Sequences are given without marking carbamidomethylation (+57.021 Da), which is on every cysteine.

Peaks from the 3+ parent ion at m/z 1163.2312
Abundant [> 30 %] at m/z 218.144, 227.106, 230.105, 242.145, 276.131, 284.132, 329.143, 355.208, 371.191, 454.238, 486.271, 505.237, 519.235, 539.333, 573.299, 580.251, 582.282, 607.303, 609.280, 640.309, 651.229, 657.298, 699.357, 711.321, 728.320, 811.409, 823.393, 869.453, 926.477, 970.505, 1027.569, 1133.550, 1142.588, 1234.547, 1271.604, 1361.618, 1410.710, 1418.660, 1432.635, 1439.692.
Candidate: none found

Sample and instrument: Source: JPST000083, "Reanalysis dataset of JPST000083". Taxonomy: Homo sapiens. Experimental condition: strain: 414C2 induced pluripotent stem cell line; material: cells. enzyme=trypsin. Acquired on TripleTOF 5600.